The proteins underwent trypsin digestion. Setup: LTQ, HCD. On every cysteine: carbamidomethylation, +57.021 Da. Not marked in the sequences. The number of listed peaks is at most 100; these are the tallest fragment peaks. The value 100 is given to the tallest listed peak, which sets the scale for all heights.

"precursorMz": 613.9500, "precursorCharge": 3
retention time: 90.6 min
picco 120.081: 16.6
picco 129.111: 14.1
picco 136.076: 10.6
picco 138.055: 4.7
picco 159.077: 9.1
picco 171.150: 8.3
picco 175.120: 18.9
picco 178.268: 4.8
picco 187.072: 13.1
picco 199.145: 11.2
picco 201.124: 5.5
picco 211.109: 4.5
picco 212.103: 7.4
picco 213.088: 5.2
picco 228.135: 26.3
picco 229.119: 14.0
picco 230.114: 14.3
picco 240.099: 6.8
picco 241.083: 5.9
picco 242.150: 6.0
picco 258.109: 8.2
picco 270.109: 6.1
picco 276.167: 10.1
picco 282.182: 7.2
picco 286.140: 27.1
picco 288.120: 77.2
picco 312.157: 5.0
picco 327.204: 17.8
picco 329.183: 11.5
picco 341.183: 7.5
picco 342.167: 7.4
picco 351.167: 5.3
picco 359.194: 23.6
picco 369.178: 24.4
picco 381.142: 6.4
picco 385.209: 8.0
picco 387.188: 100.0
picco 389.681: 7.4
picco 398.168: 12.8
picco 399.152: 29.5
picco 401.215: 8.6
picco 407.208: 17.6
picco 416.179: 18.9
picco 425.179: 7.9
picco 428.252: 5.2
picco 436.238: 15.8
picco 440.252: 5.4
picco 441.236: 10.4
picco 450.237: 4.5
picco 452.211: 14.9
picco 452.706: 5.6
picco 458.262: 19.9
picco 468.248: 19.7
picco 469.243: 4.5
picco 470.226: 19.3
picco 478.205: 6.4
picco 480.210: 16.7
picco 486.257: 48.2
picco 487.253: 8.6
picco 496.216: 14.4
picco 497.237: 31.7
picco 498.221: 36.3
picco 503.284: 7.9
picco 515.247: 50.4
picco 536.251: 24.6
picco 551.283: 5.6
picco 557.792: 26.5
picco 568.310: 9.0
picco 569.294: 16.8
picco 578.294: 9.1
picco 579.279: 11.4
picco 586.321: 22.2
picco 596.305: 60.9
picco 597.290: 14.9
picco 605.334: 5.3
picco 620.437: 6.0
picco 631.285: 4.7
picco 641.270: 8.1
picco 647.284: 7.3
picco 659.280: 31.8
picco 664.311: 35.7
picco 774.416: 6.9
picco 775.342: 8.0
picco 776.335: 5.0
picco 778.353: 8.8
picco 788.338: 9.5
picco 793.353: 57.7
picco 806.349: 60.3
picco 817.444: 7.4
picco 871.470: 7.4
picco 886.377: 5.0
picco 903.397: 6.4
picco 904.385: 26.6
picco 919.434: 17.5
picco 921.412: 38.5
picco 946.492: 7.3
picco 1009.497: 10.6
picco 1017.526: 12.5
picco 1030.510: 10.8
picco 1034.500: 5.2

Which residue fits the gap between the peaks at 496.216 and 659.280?
The gap equals 163.064 and corresponds to tyrosine (Y), which has a residue mass of 163.063.

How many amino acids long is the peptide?
Residue count: 15.

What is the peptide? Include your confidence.
ESHAAYFLQEQEMTR - 0.99

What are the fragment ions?
806.349 b7+; 793.353 y6+; 515.247 b9-H2O++; 921.412 y7+; 664.311 y5+; 659.280 b6+; 904.385 y7-NH3+; 536.251 y4+; 175.120 y1+; 407.208 y3+; 919.434 b8+; 120.081 imm. F; 496.216 b5+; 136.076 imm. Y; 276.167 y2+; 788.338 b7-H2O+; 778.353 a7+; 641.270 b6-H2O+; 775.342 y6-H2O+; 425.179 b4+; 647.284 y5-NH3+; 478.205 b5-H2O+; 903.397 y7-H2O+; 1034.500 y8+; 631.285 a6+